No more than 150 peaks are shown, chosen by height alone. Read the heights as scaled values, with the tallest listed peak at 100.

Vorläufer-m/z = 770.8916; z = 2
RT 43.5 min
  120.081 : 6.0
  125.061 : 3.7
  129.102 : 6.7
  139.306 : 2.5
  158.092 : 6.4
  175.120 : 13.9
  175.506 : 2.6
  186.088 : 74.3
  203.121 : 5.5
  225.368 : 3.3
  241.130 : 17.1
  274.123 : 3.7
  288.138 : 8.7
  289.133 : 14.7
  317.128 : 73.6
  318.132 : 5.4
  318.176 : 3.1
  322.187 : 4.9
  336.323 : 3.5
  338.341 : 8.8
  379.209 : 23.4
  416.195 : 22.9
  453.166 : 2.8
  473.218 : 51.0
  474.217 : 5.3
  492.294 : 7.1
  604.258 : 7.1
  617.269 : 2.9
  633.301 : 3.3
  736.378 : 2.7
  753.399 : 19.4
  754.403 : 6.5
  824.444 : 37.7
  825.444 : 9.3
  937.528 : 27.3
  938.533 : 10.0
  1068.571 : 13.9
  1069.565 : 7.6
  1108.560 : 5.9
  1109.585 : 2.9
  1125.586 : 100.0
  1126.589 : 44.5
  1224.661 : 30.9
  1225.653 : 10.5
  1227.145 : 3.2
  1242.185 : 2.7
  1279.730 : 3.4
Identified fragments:
120.08 → imm F
158.09 → a2
175.12 → y1
186.09 → b2
288.14 → internal MVG
289.13 → a3
317.13 → b3
318.13 → b3 iso1
322.19 → y2
379.21 → y3
416.20 → b4
473.22 → b5
474.22 → b5 iso1
492.29 → y4
604.26 → b6
736.38 → y6-17
753.40 → y6
754.40 → y6 iso1
824.44 → y7
825.44 → y7 iso1
937.53 → y8
938.53 → y8 iso1
1068.57 → y9
1069.57 → y9 iso1
1108.56 → y10-17
1125.59 → y10
1126.59 → y10 iso1
1224.66 → y11
Candidates, best first: {"[+43.0058]-AAMVGMLANFLGFR": "90%"}
Modifications: carbamylation on the N-terminus | Theoretical neutral mass: 1539.7690 Da | Precursor mass error: -0.2 ppm | Intensity explained: 87% | Bonds covered: 11 of 13 | Organism: Homo sapiens | Precursor neutral mass: 1539.769 Da

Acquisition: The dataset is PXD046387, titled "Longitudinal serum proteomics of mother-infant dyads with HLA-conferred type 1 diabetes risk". Organism: Homo sapiens. Serum diluted in 8 M urea, reduced (DTT), alkylated (IAA), trypsin digested, SepPak desalted; 500 ng on EASY-nLC 1200 with 40 cm C18 column, Q Exactive HF, data-dependent top-15 HCD. Experimental condition: material: cord blood serum; clinical group: HLA-conferred type 1 diabetes risk; time: birth. The peptides result from digestion with trypsin. The spectra come from Q Exactive HF, and fragmentation was by HCD.